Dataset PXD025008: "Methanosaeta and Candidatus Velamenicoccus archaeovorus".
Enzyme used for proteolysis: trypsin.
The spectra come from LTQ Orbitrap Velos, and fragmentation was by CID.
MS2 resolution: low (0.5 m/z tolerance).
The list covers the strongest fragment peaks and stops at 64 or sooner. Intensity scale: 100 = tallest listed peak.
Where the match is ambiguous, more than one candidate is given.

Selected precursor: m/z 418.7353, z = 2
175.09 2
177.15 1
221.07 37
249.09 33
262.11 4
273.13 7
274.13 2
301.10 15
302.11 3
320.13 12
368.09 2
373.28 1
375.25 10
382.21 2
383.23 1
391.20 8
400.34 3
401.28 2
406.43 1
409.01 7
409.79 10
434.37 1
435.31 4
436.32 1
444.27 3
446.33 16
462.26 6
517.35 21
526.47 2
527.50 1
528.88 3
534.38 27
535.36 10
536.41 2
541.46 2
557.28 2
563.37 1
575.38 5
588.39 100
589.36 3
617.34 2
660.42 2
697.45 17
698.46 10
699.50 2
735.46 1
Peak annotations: 175.09: y1 | 262.11: y2 | 375.25: y3 | 446.33: y4 | 517.35: y5 | 588.39: y6 | 249.09: b2 | 320.13: b3 | 391.20: b4 | 462.26: b5 | 575.38: b6 | 444.27: b5-H2O | 557.28: b6-H2O | 221.07: a2 | 409.79: parent-H2O^2 | 589.36: y6+i
Top candidate: TFAAALSR, probability 99%
Calculated monoisotopic mass: 835.4552 Da | Bonds covered: 6 of 7 | Stretches of unproven order: T1-F2